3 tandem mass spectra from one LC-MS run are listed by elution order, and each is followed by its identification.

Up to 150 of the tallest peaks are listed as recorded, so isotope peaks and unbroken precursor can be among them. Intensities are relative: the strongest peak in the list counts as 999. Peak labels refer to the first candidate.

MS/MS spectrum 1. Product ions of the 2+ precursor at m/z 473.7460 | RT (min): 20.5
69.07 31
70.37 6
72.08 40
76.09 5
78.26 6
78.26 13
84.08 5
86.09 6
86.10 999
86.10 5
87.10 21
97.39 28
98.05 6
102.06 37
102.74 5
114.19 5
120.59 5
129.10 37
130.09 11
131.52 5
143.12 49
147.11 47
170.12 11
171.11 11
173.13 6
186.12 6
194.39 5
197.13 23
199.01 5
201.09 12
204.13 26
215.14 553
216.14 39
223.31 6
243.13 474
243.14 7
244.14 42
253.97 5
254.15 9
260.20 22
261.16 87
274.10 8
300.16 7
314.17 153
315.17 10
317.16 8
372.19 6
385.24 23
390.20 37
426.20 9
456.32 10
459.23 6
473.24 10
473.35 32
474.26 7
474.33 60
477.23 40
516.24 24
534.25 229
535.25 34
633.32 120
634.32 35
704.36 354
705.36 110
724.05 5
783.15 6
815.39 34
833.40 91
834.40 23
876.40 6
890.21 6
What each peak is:
y1 147.11
y2 204.13
y3 261.16
y4 390.20
y5 477.23
y6 534.25
y7 633.32
y7^2 317.16
y8 704.36
y9 833.40
b2 243.13
b3 314.17
y1-H2O 129.10
y1-NH3 130.09
y2-H2O 186.12
y3-H2O 243.14
y4-H2O 372.19
y6-H2O 516.24
y9-H2O 815.39
a2 215.14
int AV-CO 143.12
int AV 171.11
int EA 201.09
int GSE 274.10
int EAV 300.16
imm(V) 72.08
imm(K-NH3) 84.08
imm(L/I) 86.10
imm(E) 102.06
imm(L/I) 13C 87.10
a2 13C 216.14
b2 13C 244.14
b3 13C 315.17
y6 13C 535.25
y7 13C 634.32
y8 13C 705.36
y9 13C 834.40
First choice: IEAVGSEGGK (near certain, 99%)

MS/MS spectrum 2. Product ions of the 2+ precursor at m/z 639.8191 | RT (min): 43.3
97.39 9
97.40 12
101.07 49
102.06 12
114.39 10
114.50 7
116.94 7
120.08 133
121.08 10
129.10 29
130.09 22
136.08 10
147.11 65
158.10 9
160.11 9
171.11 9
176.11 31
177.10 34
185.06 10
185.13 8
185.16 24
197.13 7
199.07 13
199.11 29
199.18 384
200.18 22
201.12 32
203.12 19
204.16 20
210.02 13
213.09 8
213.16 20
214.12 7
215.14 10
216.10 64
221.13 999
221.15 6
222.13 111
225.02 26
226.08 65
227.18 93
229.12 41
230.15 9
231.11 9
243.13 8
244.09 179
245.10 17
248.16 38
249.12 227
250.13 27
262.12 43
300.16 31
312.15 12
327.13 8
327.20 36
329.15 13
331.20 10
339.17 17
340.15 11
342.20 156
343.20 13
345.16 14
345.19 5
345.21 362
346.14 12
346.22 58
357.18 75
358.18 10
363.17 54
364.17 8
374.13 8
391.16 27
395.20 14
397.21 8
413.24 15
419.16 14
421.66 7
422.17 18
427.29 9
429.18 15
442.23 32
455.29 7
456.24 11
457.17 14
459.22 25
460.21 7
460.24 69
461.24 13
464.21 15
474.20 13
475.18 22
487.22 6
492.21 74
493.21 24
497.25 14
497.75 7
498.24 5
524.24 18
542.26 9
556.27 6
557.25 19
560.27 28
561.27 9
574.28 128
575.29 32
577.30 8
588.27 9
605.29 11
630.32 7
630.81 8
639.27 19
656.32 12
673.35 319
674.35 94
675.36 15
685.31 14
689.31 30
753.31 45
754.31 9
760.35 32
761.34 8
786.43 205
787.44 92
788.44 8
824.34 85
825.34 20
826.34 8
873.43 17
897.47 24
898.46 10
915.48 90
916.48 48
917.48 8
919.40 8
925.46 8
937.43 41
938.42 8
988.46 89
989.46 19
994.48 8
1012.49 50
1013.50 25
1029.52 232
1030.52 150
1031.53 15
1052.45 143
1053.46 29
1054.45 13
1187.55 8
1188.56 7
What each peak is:
y1 147.11
y2 248.16
y3 395.20
y4 524.24
y6 753.31
y7 824.34
y8 937.43
y9 1052.45
b2 227.18
b3 342.20
b4 455.29
y1-H2O 129.10
y1-NH3 130.09
y2-H2O 230.15
y3-CH4SO 331.20
y6-CH4SO 689.31
y7-CH4SO 760.35
y8-CH4SO 873.43
y9-CH4SO 988.46
a2 199.18
a4 427.29
p-H2O^2 630.81
imm(E) 102.06
a2 13C 200.18
b3 13C 343.20
y6 13C 754.31
y7-CH4SO 13C 761.34
y7 13C 825.34
y7 13C2 826.34
y9-CH4SO 13C 989.46
y9 13C 1053.46
First choice: LIDLANDEM[+15.9949]TK (very likely, 95%)
Apparently also in the isolation window: TFNEIVNDPTK [z=2] - b2 249.12, y3 345.21, b3 363.17, y4 460.24, b4 492.21, y5 574.28, b5 605.29, y6 673.35, y7 786.43, y8 915.48, y9 1029.52

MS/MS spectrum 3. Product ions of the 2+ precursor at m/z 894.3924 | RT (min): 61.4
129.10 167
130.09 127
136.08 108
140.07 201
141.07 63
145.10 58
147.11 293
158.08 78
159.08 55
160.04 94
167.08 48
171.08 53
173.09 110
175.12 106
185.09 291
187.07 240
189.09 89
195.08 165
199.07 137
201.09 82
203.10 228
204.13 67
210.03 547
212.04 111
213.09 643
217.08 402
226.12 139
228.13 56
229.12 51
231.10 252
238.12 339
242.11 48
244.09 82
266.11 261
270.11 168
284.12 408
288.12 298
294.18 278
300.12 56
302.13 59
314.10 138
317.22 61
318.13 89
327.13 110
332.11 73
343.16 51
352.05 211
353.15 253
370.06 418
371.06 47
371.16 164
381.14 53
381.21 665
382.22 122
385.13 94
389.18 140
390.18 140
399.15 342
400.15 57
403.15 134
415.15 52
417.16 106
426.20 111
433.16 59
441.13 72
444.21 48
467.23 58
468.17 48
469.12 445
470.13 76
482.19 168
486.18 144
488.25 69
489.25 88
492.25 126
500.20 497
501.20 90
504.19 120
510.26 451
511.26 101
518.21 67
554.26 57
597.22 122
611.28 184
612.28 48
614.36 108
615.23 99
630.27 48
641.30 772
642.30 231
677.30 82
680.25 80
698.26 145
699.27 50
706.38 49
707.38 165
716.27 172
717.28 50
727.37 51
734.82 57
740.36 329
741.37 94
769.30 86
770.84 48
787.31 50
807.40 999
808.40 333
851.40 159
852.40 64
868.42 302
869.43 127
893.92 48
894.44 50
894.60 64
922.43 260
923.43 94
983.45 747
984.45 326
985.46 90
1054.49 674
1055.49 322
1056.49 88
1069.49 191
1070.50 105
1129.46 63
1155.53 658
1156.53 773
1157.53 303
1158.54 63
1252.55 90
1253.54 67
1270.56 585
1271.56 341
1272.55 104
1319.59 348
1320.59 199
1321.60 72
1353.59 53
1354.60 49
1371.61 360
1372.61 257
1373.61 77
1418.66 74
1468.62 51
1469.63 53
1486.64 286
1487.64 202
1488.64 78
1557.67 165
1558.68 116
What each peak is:
y1 147.11
y2 294.18
y3 381.21
y4 510.26
y5 641.30
y6 740.36
y7 868.42
y8 983.45
y9 1054.49
y10 1155.53
y11 1270.56
y12 1371.61
y13 1486.64
y14 1557.67
b2 231.10
b3 302.13
b4 417.16
b5 518.21
y1-H2O 129.10
y1-NH3 130.09
y4-H2O 492.25
y7-NH3 851.40
y11-H2O 1252.55
y12-H2O 1353.59
y12-H2O^2 677.30
y13-H2O 1468.62
y13-H2O^2 734.82
b2-H2O 213.09
b3-H2O 284.12
b4-H2O 399.15
b5-H2O 500.20
b6-H2O 615.23
b7-H2O 716.27
b8-H2O 787.31
b11-H2O 1129.46
a2 203.10
int TA-CO 145.10
int AD-CO 159.08
int TA 173.09
int AD 187.07
int DT-CO 189.09
int DT-H2O 199.07
int DT 217.08
int QV 228.13
int DQ 244.09
int TAD-H2O 270.11
int TAD 288.12
int TDT-H2O 300.12
int DTD-H2O 314.10
int TDT 318.13
int DTD 332.11
int DQV 343.16
int ADTD 403.15
int DTDT 433.16
y3 13C 382.22
b4-H2O 13C 400.15
b5-H2O 13C 501.20
y4 13C 511.26
y5 13C 642.30
b7-H2O 13C 717.28
y6 13C 741.37
y7-NH3 13C 852.40
y7 13C 869.43
y8 13C 984.45
y8 13C2 985.46
y9 13C 1055.49
y9 13C2 1056.49
y10 13C 1156.53
y10 13C2 1157.53
y10 13C3 1158.54
y11-H2O 13C 1253.54
y11 13C 1271.56
y11 13C2 1272.55
y12-H2O 13C 1354.60
y12 13C 1372.61
y12 13C2 1373.61
y13-H2O 13C 1469.63
y13 13C 1487.64
y13 13C2 1488.64
y14 13C 1558.68
First choice: ETADTDTADQVMESFK (very likely, 90%)

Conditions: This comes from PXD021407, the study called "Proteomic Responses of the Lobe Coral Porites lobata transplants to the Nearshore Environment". Organism(s): Porites lobata. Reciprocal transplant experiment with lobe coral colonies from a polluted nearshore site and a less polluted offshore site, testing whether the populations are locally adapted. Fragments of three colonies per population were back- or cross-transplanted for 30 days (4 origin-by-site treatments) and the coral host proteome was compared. Digestion enzyme: trypsin. Fragmentation was carried out by HCD, with Q Exactive as the instrument.